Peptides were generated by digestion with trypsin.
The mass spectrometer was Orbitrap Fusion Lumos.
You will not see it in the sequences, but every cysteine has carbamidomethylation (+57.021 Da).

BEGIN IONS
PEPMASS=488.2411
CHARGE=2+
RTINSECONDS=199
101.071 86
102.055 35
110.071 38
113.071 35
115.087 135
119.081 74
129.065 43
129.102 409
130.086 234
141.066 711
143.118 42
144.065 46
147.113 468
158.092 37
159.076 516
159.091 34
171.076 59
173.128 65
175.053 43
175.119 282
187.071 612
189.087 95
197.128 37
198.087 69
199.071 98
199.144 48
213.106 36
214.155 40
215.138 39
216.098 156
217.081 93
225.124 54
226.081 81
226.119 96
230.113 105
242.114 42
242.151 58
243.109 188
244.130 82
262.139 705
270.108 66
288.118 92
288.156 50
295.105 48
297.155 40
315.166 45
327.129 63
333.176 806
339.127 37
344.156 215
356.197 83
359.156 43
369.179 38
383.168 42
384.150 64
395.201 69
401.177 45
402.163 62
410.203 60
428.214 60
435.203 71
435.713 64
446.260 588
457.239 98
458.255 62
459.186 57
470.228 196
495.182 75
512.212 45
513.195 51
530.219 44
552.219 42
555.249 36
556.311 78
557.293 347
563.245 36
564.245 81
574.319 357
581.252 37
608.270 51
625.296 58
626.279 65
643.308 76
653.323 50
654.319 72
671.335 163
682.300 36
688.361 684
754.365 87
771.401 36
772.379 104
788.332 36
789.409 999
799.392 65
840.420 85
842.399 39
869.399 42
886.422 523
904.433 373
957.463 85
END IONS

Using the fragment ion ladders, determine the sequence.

The precursor ion at m/z 488.2411 carries charge 2+, so its neutral mass is 974.468 Da.

For the y series, read from the C-terminus and start from water plus a proton (19.018):
y1 147.113: +128.095 = K
y2 262.139: +115.026 = D
y3 333.176: +71.037 = A
y4 446.260: +113.084 = L/I
y5 574.319: +128.059 = Q
y6 688.361: +114.042 = N
y7 789.409: +101.048 = T
y8 904.433: +115.024 = D
MH+ exceeds the last y ion by 71.04, corresponding to A

b ladder from the N-terminus, baseline proton = 1.007:
b? 187.071: +186.064 = perhaps W, or A + D, or E + G (order unknown)
b? 288.118: +101.047 = T
b? 402.163: +114.045 = N
b? 530.219: +128.056 = Q
b? 643.308: +113.089 = L/I
Delta (MH+ - H2O - last b): 314.16 = perhaps K + W, or Q + W (order unknown)

Assigned peptide ADTNQLADK, theoretical mass 974.467 Da. These steps cannot tell L from I.

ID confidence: 0.99
Fragment assignments: {"imm(Q)": 101.071, "y1-H2O": 129.102, "y1-NH3": 130.086, "y1": 147.113, "a2": 159.076, "b2": 187.071, "DT-CO internal": 189.087, "TN-H2O internal": 198.087, "DT-H2O internal": 199.071, "QL-CO internal": 214.155, "TN internal": 216.098, "DT internal": 217.081, "QL internal": 242.151, "NQ internal": 243.109, "y2-H2O": 244.130, "y2": 262.139, "b3-H2O": 270.108, "b3": 288.118, "y3-H2O": 315.166, "y3": 333.176, "TNQ internal": 344.156, "b4-H2O": 384.150, "b4": 402.163, "QLAD internal": 428.214, "y4": 446.260, "TNQL internal": 457.239, "DTNQ internal": 459.186, "b5-H2O": 512.212, "b5-NH3": 513.195, "b5": 530.219, "y5-H2O": 556.311, "y5-NH3": 557.293, "y5": 574.319, "b6-H2O": 625.296, "b6-NH3": 626.279, "b6": 643.308, "y6-NH3": 671.335, "y6": 688.361, "y7-H2O": 771.401, "y7-NH3": 772.379, "y7": 789.409, "y8-H2O": 886.422, "y8": 904.433}